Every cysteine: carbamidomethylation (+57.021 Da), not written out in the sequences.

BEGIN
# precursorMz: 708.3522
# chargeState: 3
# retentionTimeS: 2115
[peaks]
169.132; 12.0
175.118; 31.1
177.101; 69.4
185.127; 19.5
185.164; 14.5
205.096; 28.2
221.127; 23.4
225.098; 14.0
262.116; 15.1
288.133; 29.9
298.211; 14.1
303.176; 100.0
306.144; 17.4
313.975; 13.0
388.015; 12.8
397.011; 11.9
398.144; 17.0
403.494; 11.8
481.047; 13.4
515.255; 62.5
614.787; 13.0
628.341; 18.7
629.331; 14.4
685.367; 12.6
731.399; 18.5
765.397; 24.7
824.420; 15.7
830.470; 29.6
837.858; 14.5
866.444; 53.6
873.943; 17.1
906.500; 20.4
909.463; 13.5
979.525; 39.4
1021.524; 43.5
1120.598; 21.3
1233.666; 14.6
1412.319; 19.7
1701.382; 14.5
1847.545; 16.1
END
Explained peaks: y1+ +R (175.118) | y2+ +Q (303.176) | y4+ +PD (515.255) | y5+ +L (628.341) | y6+ +H (765.397) | y7+ +T (866.444) | y8+ +I (979.525) | y11++ +DFK (685.367) | y14++ +TFE (873.943) | y15++ +A (909.463) | b2+ +GF (205.096) | b3+ +T (306.144) | b3-H2O+ (288.133) | a2+ (177.101)
Ranked matches:
1) GFTATFEDFKITHLPDQR, probability 99%
PTMs: none | Elemental formula: C97H143N25O29 | Calculated monoisotopic mass: 2122.0484 Da | Intensity explained: 54% | From protein: DUF1349 domain-containing protein (Fjoh_4481, A5FBD2) | Protein positions: 190-207 | Organism: Flavobacterium johnsoniae | Order not fixed by the main ion series: G1-F2, T5-E7, D8-K10, P15-D16

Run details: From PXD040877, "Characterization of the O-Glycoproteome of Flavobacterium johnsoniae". Origin (species): Flavobacterium johnsoniae UW101. Experimental condition: strain: UW101; material: soluble fraction; extract: SDS-PAGE gel bands, trypsin digest. Cleaved with trypsin. Analysis was carried out on Orbitrap Fusion Lumos.